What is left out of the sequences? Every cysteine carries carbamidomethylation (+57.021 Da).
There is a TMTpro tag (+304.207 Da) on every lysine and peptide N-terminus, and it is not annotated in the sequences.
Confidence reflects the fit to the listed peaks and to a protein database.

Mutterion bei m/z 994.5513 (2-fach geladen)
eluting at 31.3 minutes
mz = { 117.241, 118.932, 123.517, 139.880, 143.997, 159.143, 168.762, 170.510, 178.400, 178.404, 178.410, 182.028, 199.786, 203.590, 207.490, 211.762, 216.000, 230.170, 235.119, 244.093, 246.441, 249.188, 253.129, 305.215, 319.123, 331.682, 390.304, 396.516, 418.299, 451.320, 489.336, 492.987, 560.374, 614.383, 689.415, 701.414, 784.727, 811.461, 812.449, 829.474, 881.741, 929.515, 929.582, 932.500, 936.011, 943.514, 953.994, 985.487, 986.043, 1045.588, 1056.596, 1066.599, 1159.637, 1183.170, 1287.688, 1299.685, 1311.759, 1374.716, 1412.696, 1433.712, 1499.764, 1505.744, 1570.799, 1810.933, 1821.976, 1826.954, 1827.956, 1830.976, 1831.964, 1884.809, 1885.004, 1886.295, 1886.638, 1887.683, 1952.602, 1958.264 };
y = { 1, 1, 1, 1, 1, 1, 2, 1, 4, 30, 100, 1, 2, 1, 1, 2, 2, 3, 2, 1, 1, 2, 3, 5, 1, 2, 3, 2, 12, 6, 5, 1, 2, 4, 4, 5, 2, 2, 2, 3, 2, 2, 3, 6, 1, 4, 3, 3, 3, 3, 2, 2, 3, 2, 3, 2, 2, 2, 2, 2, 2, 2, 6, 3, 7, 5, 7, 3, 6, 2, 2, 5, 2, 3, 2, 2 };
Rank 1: IAAENELNQSYK
Confidence: 99%
Molecular formula: C75[13C]14H144N18[15N]4O28 | Mass error: +0.5 ppm | Share of listed intensity explained: 26% | Bond coverage: 10 of 11 | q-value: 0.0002 | Neutral mass: 1987.088 Da
Peak assignments: 305.215 tag ion; 390.304 a1; 418.299 b1; 451.320 y1; 489.336 b2; 560.374 b3; 614.383 y2; 689.415 b4; 701.414 y3; 811.461 y4-H2O; 812.449 y4-NH3; 829.474 y4; 932.500 b6; 943.514 y5; 986.043 precursor-NH3++; 1045.588 b7; 1056.596 y6; 1159.637 b8; 1287.688 b9; 1299.685 y8; 1374.716 b10; 1499.764 y10; 1570.799 y11

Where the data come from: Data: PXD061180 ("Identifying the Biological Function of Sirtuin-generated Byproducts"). The material is from Homo sapiens. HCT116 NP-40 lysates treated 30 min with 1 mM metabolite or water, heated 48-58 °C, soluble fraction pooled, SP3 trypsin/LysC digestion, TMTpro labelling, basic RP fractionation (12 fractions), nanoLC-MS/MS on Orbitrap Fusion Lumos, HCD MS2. Sample details: strain: HCT116; material: cell lysate; extract: soluble fraction after 48-58 °C heat gradient; multiplexed treatments: water control, O-acetyl-ADP-ribose, ADP-ribose, nicotinamide, NAD, AMP (1 mM each). Enzyme: trypsin. Precursors were fragmented using HCD; instrument: Orbitrap Fusion Lumos.